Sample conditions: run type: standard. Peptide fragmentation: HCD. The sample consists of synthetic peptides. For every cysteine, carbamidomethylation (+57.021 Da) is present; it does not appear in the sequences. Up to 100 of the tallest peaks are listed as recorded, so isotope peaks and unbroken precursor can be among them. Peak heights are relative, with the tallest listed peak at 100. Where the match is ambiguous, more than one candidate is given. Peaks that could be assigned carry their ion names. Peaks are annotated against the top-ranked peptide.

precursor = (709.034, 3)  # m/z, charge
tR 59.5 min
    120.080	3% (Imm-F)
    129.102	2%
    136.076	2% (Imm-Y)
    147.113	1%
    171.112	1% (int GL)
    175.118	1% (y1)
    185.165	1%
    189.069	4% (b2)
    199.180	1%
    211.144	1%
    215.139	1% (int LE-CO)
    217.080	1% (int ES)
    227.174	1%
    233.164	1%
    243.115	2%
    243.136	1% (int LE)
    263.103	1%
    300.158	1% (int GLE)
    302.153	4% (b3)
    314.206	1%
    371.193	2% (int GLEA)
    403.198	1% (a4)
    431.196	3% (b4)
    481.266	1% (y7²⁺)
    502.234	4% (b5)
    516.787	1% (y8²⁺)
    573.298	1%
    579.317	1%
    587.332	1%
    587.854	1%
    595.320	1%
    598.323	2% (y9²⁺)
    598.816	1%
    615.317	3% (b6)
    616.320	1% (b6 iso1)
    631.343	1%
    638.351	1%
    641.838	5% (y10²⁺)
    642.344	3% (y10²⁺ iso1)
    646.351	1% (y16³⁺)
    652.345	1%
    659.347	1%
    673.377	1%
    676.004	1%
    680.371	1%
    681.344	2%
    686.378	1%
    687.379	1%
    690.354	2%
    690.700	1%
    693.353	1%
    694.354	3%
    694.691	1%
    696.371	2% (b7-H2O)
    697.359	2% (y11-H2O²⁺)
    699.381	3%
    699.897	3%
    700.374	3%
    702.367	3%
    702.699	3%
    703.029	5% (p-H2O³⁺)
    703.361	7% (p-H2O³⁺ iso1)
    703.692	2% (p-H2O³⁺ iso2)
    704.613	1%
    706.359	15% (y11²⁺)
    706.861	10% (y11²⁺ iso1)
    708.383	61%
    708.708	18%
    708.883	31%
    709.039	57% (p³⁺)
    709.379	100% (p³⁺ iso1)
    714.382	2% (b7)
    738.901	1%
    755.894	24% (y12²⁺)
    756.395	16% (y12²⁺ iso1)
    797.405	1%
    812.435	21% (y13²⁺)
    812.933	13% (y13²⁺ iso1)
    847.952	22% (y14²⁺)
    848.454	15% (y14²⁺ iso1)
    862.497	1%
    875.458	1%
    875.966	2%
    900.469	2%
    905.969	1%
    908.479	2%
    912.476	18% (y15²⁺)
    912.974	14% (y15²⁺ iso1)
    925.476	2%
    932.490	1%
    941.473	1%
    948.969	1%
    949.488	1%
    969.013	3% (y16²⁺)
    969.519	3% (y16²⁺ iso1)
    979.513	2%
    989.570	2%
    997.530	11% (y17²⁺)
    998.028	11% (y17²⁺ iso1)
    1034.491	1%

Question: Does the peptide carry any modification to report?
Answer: No, there is none to report.

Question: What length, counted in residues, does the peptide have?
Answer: 18 amino acid residues.

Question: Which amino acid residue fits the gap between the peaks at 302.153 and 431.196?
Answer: Taking the difference yields 129.043, in agreement with glutamate (E), residue mass 129.043.

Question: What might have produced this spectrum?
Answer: MGLEALVESYAFWRPSLR [0.99]